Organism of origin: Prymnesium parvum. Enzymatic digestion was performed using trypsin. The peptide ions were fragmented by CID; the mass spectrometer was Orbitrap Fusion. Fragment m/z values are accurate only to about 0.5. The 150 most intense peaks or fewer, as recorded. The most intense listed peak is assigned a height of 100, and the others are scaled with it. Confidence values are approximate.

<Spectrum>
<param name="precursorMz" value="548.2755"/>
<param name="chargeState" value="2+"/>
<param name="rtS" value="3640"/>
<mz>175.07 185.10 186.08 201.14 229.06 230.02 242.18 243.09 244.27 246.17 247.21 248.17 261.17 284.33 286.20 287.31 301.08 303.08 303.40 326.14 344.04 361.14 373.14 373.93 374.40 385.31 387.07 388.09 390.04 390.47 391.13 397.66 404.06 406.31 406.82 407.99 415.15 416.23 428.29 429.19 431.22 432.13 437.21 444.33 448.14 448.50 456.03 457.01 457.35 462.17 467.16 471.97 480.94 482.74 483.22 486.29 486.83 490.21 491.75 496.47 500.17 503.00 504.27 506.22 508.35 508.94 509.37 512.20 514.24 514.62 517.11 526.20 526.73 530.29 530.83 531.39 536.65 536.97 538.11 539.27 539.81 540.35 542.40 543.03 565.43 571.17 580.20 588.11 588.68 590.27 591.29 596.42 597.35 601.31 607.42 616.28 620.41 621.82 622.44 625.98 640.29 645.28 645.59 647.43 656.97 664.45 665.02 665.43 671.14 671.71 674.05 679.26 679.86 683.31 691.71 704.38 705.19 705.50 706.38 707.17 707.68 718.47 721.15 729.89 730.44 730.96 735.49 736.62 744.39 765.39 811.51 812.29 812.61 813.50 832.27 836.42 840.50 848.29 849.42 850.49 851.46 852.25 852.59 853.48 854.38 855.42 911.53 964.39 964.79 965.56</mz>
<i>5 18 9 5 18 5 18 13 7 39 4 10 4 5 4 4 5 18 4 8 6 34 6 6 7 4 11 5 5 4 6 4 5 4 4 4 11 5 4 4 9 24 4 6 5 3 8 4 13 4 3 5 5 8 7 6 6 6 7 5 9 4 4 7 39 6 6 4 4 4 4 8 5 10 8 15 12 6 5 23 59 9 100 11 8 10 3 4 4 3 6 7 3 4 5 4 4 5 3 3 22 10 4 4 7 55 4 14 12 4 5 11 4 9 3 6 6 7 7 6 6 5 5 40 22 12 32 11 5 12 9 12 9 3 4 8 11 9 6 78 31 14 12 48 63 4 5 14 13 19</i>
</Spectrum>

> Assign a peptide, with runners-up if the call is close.
MNDAGVFITK
Match confidence: 99%

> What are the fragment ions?
y8 (850.49); y6 (664.45); y4 (508.35); b2 (246.17); b3 (361.14); y7 (735.49); y8 13C (851.46); b4 (432.13); precursor-H2O++ (539.27); b2-NH3 (229.06); b4-NH3 (415.15); y7 13C (736.62); y2 (248.17); b6-NH3 (571.17); b8 (848.29); b8 13C (849.42); y5 (607.42); b4-NH3 13C (416.23); y6-NH3 (647.43)

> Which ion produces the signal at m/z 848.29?
The signal at m/z 848.29 corresponds to b8, namely the first 8 residues (MNDAGVFI), charge 1+.